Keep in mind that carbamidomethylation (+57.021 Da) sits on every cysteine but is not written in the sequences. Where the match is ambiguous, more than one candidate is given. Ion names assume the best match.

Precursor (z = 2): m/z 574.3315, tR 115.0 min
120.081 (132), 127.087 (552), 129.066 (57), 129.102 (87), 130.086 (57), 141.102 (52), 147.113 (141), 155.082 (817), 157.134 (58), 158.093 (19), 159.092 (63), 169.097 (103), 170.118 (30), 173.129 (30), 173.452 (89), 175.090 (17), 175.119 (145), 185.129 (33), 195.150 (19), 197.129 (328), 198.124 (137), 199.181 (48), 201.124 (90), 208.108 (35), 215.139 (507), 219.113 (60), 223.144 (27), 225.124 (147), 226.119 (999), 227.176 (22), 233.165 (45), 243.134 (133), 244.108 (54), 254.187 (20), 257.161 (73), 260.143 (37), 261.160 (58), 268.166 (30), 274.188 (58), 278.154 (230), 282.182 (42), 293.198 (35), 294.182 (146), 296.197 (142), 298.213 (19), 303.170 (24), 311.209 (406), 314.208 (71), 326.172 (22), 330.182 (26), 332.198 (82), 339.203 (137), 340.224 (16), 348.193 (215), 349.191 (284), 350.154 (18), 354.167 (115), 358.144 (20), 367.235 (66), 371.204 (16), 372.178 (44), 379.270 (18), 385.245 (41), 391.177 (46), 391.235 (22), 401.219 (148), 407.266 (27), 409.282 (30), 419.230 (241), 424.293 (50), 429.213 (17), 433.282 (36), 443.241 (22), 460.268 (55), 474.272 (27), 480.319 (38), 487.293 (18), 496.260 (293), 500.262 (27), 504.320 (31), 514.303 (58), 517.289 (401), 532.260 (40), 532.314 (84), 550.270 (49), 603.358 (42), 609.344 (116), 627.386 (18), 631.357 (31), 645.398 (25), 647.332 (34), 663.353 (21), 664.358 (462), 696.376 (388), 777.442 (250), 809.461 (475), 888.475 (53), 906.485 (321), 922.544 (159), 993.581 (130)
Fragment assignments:
120.081: immonium F
127.087: a2
129.102: y1-H2O
130.086: y1-NH3
141.102: int PA-CO
147.113: y1
155.082: b2
157.134: int AI-CO
169.097: int PA
173.129: int IS-CO
185.129: int AI
198.124: a3
199.181: int II-CO
201.124: int IS
208.108: b3-H2O
219.113: int FA
226.119: b3
227.176: int II
233.165: int LF-CO
260.143: y2-H2O
261.160: int LF
278.154: y2
282.182: int PAI
296.197: int IIS-H2O
298.213: int AII
311.209: a4
314.208: int IIS
330.182: int SLF-H2O
332.198: int LFA
339.203: b4
348.193: int SLF
349.191: y3
350.154: int FAM
385.245: int AIIS
419.230: int SLFA
496.260: y4
609.344: y5
696.376: y6
809.461: y7
922.544: y8
993.581: y9
Call: GPAIISLFAMK (99%)
Modifications: none
Formula: C54H90N12O13S
Precursor error: +1.2 ppm
Intensity explained: 60%
Cleavages seen: 9 of 10
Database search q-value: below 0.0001
Source protein: Putative dipeptidase (pepD2, D5RFX7)
Organism: Fusobacterium nucleatum
Likely also present: EIELFGWVR [z=2] - y1 175.119, b2 243.134, y2 274.188, b3 372.178, y3 460.268, y4 517.289, y5 664.358, y6 777.442, y7 906.485

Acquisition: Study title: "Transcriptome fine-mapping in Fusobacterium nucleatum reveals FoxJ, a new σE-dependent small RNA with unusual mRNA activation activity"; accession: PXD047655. Sample: Fusobacterium nucleatum subsp. nucleatum ATCC 23726. Conditions of this sample: strain: ATCC 23726; material: cells; genome: NZ_CP028109.1. Enzyme: trypsin. Tandem mass spectra were obtained on Orbitrap Fusion by means of HCD fragmentation.